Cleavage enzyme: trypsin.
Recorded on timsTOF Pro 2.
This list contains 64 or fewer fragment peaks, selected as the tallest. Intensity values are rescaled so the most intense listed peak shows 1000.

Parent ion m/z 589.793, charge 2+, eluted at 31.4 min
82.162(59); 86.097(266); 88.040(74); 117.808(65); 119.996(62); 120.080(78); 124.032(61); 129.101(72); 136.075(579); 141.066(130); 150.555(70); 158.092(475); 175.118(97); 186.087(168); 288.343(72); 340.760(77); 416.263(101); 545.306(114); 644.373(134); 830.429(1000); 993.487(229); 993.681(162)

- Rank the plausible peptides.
  NAYGEVEIQR - firm, 99%

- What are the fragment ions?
  imm L/I	86.097
imm Y	136.075
a_2	158.092
y_1	175.118
b_2	186.087
y_3	416.263
y_4	545.306
y_5	644.373
y_7	830.429
y_8	993.487

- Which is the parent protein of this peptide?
  Major vault protein (GSPATT00038537001, A0CI16), residues 74 to 83; number of other genes with the same peptide: 1.

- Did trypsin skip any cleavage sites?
  No missed sites.